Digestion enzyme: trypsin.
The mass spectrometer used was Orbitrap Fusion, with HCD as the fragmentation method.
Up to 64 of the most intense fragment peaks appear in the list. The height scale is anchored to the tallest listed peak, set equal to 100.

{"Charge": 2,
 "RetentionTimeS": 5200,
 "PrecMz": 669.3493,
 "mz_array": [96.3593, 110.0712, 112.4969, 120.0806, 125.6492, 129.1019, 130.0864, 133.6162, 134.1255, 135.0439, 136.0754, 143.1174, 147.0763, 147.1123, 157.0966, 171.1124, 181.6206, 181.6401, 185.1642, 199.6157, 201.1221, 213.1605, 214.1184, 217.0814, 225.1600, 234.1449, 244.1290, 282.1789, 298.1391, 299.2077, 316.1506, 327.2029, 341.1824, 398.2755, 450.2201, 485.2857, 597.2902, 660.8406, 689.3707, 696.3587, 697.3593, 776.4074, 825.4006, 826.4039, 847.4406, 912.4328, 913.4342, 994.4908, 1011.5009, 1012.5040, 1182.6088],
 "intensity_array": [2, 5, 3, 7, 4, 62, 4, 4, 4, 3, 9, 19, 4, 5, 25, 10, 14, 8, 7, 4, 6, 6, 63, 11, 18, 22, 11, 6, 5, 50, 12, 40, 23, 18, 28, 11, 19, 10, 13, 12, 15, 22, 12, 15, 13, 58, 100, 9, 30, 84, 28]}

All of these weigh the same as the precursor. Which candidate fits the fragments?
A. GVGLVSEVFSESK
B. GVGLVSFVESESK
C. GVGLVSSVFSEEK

Choice A (GVGLVSEVFSESK).

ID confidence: 99%
Interpreted peaks:
120.0806 → immonium F
129.1019 → a2
130.0864 → y1-NH3
143.1174 → internal-GL-CO
147.1123 → y1
157.0966 → b2
171.1124 → internal-GL
185.1642 → internal-LV-CO
213.1605 → internal-LV
214.1184 → b3
217.0814 → internal-SE
234.1449 → y2
298.1391 → internal-VSE-H2O
299.2077 → a4
316.1506 → internal-VSE
327.2029 → b4
450.2201 → y4
597.2902 → y5
660.8406 → precursor-NH3 2+
696.3587 → y6
825.4006 → y7
912.4328 → y8
1011.5009 → y9